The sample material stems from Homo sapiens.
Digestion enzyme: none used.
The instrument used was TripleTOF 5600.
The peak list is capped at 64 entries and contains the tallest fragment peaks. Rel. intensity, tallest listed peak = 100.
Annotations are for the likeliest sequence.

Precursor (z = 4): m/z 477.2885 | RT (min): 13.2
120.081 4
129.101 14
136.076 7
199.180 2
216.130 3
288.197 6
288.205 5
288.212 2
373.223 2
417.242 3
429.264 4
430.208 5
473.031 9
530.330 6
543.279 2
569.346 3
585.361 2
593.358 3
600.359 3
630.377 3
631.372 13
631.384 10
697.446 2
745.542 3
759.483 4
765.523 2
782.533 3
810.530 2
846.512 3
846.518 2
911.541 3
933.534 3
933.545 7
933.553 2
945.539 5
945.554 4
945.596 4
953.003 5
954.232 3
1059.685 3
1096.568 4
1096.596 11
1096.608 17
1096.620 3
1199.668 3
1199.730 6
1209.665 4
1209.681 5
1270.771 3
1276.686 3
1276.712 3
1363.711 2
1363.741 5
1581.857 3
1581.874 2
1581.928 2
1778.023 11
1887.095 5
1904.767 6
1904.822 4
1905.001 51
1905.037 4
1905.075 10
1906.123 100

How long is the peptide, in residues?
A total of 16 residues.

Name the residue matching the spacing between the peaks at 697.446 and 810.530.
Between the peaks lies a gap of 113.084, matching leucine or isoleucine (L/I), for which the residue mass is 113.084.

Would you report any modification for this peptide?
The answer is no.

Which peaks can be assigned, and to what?
288.205 is y(2) +LR, 417.242 is y(3) +E, 530.330 is y(4) +L, 631.372 is y(5) +T, 759.483 is y(6) +K, 846.512 is y(7) +S, 933.534 is y(8) +S, 1096.596 is y(9) +Y, 1209.681 is y(10) +I, 1581.928 is y(13) +KML, 1778.023 is y(15) +PV, 593.358 is y(15)^3+, 697.446 is b(6), 810.530 is b(7) +I, 782.533 is a(7), 473.031 is precursor-17^4+, 1906.123 is precursor, 373.223 is internal KML, 569.346 is internal PVKML, 136.076 is imm Y

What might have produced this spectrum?
  KPVKMLIYSSKTLELR - almost certain

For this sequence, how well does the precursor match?
The calculated value is m/z 477.2853, and the resulting error is +6.7 ppm.

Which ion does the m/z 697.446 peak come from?
m/z 697.446 is b(6): the first 6 residues (KPVKML), charge 1+.